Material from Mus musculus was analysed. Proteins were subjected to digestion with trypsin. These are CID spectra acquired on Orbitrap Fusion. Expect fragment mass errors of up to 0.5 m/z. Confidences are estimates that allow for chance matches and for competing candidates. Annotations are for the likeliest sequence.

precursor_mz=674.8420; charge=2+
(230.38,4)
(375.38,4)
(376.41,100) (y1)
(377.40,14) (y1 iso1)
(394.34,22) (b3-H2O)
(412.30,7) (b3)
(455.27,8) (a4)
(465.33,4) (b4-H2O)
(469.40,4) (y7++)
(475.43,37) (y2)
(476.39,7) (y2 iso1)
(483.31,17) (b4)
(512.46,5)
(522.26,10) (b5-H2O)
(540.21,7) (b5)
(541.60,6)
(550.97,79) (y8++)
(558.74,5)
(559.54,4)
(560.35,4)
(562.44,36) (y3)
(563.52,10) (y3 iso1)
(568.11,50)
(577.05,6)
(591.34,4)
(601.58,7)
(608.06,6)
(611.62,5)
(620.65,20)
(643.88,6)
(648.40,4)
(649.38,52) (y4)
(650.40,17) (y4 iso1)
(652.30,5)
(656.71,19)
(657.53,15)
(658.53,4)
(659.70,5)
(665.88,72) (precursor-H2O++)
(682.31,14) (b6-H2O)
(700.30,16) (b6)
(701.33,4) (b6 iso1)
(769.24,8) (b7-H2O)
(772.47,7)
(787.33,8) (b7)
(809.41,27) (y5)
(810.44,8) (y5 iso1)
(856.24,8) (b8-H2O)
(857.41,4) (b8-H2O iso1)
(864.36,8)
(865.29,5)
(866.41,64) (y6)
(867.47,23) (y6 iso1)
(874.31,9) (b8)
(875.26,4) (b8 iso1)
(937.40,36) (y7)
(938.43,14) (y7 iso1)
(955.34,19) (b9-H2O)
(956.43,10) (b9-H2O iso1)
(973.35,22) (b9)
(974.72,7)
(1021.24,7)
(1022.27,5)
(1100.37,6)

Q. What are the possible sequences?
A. FTYAGC[+57.0215]SSVK[+229.1629]
Posterior probability: 99%
Other possibilities: none

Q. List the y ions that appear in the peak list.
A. y1, y2, y3, y4, y5, y6, y7 and y8.

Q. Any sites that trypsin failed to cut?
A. Count: 0.

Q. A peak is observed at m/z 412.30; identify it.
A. For m/z 412.30, the assignment is b3: the first 3 residues (FTY), charge 1+.

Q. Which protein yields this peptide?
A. CCN family member 1 (Ccn1, P18406), residues 296 to 305.